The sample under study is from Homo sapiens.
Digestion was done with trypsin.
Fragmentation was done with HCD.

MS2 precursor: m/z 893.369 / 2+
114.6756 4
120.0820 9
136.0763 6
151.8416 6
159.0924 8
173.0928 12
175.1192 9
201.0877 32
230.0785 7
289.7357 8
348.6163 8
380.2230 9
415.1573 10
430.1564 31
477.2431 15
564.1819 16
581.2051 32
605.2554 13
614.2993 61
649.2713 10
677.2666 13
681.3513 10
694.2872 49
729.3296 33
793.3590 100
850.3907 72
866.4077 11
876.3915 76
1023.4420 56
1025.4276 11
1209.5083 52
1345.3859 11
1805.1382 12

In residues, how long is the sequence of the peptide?
Peptide length = 14 residues.

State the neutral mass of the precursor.
1784.723 Da, calculated as (m/z − 1.00728) × 2.

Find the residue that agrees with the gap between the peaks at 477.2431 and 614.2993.
The match is histidine (H): gap 137.0562, residue mass 137.0589.

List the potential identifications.
AENDFWMYDHSTNR
Posterior probability: 99%

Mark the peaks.
614.2993,y5
1023.4420,y8
1209.5083,y9
729.3296,y6
201.0877,b2
430.1564,b4
477.2431,y4
605.2554,y9^2+
173.0928,a2
175.1192,y1
120.0820,imm. F
159.0924,imm. W
230.0785,internal ND
136.0763,imm. Y

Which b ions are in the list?
b2 and b4.

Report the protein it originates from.
Kelch repeat and BTB domain-containing protein 8 (KBTBD8, Q8NFY9), residues 356 to 369.

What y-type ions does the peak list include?
y1, y4, y5, y6, y8 and y9.

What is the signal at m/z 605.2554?
m/z 605.2554 is labelled y9^2+, which refers to the last 9 residues (WMYDHSTNR), charge 2+.